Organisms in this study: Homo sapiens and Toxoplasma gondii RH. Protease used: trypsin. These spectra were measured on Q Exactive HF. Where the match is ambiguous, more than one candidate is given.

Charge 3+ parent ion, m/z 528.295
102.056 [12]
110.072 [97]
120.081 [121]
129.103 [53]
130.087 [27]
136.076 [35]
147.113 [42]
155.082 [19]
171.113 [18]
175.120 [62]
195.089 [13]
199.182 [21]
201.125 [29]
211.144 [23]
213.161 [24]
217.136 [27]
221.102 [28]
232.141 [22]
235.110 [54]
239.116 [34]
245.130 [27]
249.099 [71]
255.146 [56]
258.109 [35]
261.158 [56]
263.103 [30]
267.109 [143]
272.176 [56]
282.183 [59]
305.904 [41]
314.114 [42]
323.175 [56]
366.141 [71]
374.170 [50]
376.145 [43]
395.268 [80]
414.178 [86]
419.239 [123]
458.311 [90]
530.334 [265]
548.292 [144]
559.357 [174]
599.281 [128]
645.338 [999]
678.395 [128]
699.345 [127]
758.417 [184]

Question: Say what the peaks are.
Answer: y5 at 645.338 | y6 at 758.417 | y4 at 548.292 | b6 at 599.281 | y3 at 419.239 | imm F at 120.081 | internal PAIL at 395.268 | y1 at 175.120 | internal PAI at 282.183 | y5(2+) at 323.175 | y2-NH3 at 255.146 | y2 at 272.176 | internal PEF at 374.170 | b2 at 245.130 | a2 at 217.136 | internal LP at 211.144 | imm E at 102.056

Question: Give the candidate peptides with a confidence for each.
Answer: LMADPAILLPEFPR (confidence 99%)

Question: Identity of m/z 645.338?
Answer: The identity of the m/z 645.338 peak is y5: the last 5 residues (PEFPR), charge 1+.

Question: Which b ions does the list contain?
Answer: b2 and b6.